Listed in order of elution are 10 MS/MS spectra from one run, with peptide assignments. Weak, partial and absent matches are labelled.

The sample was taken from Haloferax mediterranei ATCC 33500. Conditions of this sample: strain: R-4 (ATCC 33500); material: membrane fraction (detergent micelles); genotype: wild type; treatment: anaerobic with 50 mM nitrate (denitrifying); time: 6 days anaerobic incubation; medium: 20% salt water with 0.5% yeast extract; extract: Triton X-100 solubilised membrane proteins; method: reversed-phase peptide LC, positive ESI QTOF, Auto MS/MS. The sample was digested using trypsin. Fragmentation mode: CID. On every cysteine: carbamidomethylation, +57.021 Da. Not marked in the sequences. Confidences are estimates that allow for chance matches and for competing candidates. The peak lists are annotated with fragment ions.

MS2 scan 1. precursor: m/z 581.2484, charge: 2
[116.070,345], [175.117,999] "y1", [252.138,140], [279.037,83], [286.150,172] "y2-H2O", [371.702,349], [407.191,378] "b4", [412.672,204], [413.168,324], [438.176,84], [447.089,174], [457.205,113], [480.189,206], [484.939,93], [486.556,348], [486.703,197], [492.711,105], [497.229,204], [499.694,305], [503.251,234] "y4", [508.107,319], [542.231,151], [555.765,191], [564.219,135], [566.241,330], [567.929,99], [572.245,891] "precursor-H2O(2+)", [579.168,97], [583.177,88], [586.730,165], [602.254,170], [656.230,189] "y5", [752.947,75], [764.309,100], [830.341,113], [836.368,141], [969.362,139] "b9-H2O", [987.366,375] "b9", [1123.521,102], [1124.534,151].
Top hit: YVGSVDAQER + a calcium ion in place of two protons (+37.947 Da) (site open)
Conf.: very weak, 30%
Measured neutral mass: 1160.482 Da

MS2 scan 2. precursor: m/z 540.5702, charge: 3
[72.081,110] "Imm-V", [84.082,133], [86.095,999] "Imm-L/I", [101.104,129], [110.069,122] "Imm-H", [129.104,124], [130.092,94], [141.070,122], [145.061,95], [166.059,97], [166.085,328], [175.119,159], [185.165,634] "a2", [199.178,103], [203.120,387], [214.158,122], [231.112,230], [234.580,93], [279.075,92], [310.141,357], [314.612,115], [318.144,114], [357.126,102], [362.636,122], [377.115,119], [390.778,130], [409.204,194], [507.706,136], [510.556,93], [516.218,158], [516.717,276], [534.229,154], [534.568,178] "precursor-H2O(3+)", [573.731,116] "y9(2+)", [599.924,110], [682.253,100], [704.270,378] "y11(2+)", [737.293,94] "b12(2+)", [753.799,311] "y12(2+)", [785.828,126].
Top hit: IVCTDPHSYNTFK + a potassium ion in place of a proton (+37.956 Da) (site open)
Conf.: very weak, 30%
Measured neutral mass: 1618.689 Da

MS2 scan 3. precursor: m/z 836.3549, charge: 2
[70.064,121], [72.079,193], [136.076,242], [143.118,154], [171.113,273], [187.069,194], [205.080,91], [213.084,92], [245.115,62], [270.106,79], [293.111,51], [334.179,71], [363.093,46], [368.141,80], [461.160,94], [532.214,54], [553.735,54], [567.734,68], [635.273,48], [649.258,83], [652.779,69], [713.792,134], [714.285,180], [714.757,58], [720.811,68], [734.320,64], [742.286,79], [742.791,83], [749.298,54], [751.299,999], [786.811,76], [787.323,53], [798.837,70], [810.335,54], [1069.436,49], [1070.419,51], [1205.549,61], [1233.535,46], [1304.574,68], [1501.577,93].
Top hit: unknown
Measured neutral mass: 1670.695 Da

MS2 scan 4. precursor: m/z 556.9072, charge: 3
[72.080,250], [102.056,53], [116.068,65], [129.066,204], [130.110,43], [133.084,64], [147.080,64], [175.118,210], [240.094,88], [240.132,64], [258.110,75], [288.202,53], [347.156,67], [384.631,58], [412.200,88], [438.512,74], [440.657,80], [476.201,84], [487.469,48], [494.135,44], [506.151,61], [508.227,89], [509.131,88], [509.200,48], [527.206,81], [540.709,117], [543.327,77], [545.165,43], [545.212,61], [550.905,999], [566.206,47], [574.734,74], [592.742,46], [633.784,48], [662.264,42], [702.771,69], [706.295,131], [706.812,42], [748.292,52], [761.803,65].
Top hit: no confident match
Measured neutral mass: 1667.700 Da

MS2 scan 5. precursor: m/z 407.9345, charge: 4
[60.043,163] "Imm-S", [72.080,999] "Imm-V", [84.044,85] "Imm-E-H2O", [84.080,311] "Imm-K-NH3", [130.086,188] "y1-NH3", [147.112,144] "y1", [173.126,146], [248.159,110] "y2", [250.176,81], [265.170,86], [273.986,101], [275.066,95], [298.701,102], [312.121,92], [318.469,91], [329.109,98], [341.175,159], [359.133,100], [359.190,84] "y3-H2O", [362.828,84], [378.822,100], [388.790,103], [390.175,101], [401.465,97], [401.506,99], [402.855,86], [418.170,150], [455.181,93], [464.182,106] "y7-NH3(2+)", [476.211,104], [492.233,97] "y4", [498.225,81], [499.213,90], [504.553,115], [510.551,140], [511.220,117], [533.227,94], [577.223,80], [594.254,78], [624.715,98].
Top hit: VSIQDAAIDWDETK + a calcium ion in place of two protons (+37.947 Da) (site open)
Conf.: weak, 40%
Measured neutral mass: 1627.709 Da

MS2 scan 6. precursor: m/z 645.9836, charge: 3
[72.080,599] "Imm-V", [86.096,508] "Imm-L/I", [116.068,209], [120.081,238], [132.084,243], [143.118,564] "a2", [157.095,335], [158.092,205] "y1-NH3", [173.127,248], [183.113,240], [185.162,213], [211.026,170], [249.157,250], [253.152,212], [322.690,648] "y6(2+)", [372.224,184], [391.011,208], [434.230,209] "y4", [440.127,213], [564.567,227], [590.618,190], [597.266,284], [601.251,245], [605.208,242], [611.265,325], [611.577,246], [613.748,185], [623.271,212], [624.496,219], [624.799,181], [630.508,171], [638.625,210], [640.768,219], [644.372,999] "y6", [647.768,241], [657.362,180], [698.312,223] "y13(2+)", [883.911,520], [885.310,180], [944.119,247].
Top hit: AVVGVDPEEMGVAPISATR + a potassium ion in place of a proton (+37.956 Da) (site open)
Conf.: very weak, 30%
Measured neutral mass: 1934.929 Da

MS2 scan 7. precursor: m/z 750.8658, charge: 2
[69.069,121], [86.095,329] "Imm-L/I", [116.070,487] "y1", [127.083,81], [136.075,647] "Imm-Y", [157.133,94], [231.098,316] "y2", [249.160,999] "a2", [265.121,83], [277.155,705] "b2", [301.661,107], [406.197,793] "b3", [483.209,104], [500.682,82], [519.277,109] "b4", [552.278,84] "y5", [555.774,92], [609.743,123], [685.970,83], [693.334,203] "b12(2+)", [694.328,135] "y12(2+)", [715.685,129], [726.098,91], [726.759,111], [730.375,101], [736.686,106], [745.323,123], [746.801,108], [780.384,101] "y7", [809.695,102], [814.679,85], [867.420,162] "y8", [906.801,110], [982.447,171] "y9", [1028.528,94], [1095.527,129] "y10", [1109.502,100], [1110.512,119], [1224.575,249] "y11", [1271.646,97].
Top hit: LYELDSDIHLADP
Conf.: strong, 90%
Alternatives: LYELDSDLHLADP - very weak, 5%
The sequence fits with Ile and with Leu.
Mods: none
Explained intensity: 70%
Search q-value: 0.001
Measured neutral mass: 1499.717 Da
Termini: one end was not made by the enzyme
Stretches of unproven order: D7-I8, H9-A11

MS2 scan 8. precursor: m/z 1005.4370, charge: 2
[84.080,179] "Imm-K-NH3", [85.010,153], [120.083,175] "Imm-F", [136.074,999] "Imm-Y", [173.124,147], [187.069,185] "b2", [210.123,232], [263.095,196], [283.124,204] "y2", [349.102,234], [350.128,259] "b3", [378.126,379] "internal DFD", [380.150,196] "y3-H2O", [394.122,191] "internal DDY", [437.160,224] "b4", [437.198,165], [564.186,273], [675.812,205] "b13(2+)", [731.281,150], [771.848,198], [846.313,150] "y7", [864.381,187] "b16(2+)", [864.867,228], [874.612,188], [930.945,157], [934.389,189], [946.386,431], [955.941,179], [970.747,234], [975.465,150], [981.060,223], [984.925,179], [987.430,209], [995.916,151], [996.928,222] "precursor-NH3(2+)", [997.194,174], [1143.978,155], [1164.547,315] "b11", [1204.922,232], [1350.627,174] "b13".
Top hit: DAYSSGDKLNIADFDDYT
Conf.: weak, 60%
Measured neutral mass: 2008.859 Da

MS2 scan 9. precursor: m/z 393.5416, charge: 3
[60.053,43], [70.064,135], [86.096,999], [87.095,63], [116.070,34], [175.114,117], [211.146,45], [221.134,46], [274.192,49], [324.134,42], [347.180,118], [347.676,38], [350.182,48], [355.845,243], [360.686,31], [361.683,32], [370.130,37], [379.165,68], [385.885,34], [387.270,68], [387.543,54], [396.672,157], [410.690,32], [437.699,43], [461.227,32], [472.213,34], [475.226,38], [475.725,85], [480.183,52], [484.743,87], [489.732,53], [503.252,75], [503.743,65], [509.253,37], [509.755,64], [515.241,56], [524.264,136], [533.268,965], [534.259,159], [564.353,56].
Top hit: none found
Measured neutral mass: 1177.603 Da

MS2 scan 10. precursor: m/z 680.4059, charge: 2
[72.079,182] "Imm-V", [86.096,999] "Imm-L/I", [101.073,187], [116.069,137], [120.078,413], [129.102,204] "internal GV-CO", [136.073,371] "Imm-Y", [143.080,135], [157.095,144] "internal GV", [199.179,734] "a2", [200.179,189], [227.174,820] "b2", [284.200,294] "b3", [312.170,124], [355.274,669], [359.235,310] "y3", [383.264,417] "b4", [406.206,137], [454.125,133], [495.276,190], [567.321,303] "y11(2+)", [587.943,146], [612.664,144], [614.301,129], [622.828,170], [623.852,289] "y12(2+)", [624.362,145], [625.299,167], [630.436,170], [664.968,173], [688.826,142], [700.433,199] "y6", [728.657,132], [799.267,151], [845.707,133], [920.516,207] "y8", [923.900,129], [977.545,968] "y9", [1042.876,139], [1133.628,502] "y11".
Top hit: LLGVGGYVIEAIR
Conf.: very strong, 99%
Mods: none
Explained intensity: 61%
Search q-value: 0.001
Measured neutral mass: 1358.797 Da
Termini: one end was not made by the enzyme
Stretches of unproven order: G6-Y7, V8-E10, A11-R13